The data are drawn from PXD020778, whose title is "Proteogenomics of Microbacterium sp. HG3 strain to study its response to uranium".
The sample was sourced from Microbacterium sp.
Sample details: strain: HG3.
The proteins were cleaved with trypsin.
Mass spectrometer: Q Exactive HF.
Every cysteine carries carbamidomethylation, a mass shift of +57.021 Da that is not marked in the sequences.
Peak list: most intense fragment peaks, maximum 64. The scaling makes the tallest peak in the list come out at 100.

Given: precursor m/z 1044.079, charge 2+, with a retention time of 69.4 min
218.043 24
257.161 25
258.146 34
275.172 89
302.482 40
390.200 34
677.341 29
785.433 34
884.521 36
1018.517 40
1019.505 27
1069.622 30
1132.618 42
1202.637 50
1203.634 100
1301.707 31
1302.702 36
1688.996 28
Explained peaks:
275.172 → y2
390.200 → y3
677.341 → y6
1018.517 → y9
1202.637 → y11
1301.707 → y12
785.433 → b7
884.521 → b8
257.161 → y2-H2O
258.146 → y2-NH3
1203.634 → y11 isotope
1302.702 → y12 isotope
Hits:
  KLTAEELVALNVQSTVDQK isolated at M+1 (prob. 85%)
  something unlisted (prob. 15%)
Modified residues: none; Formula: C90H156N24O32; Calculated mass: 2085.1317 Da; Cleavages seen: 6 of 18; Measured neutral mass: 2086.143 Da (M+1 peak)